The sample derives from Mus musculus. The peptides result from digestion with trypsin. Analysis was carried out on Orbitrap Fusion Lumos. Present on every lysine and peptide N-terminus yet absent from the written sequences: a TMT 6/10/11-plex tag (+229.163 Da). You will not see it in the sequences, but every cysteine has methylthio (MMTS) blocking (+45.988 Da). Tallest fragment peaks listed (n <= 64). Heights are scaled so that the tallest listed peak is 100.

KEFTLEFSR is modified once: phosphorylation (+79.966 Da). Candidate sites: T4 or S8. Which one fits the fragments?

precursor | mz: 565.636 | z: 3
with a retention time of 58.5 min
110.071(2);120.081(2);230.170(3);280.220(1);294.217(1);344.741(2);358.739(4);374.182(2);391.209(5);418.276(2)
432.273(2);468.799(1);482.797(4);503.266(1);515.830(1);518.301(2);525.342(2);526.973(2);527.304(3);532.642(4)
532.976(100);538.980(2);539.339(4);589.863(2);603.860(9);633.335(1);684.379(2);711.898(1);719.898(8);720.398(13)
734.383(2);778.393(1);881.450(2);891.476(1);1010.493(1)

b(4)^2 at 482.797, b(5)^2 at 539.339 and b(6)^2 at 603.860: consistent with S8, not with T4. Result: site S8, KEFTLEFS[Phospho]R.

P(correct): 99%
Explained peaks: 120.081 [immonium F] | 230.170 [cleaved tag] | 294.217 [b(1)^2] | 358.739 [b(2)^2] | 391.209 [y(3)-98] | 432.273 [b(3)^2] | 482.797 [b(4)^2] | 532.976 [p-98^3] | 539.339 [b(5)^2] | 603.860 [b(6)^2] | 633.335 [y(5)-98] | 711.898 [b(8)-98^2] | 734.383 [y(6)-98] | 881.450 [y(7)-98] | 1010.493 [y(8)-98]